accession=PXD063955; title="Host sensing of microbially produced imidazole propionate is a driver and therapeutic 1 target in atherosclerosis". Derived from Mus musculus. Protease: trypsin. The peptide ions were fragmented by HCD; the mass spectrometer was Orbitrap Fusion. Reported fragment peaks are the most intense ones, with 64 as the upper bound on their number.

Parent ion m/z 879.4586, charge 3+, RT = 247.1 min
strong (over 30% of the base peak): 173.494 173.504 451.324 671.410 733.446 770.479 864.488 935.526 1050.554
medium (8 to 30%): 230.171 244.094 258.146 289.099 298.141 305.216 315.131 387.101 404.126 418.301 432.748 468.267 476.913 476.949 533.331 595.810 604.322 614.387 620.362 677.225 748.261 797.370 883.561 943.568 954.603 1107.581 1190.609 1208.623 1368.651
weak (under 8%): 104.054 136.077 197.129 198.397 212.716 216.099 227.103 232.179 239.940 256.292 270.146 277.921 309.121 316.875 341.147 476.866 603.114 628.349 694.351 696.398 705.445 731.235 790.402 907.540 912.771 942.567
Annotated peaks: 451.324 -> y1; 614.387 -> y2; 671.410 -> y3; 770.479 -> y4; 883.561 -> y5; 954.603 -> y6; 418.301 -> b1; 533.331 -> b2; 620.362 -> b3; 733.446 -> b4; 864.488 -> b5; 935.526 -> b6; 1050.554 -> b7; 1107.581 -> b8; 1208.623 -> b9; 1368.651 -> b10; 1190.609 -> b9-H2O; 216.099 -> int(QD-CO); 244.094 -> int(QD); 289.099 -> int(C(cam)Q); 315.131 -> int(QDA); 404.126 -> int(C(cam)QD); 104.054 -> M immonium; 136.077 -> Y immonium; 305.216 -> whole tag
Possible identities:
- (tmtpro)-IDSLMADGTC(cam)QDAAIVGYK(tmtpro) (prob. 99%)
Elemental formula: C101[13C]14H188N24[15N]4O37S2 | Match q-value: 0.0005 | Protein match: Profilin-1 (Pfn1, P62962) | Organism: Mus musculus | Observed mass: 2635.354 Da | Cleavage: one end was not made by the enzyme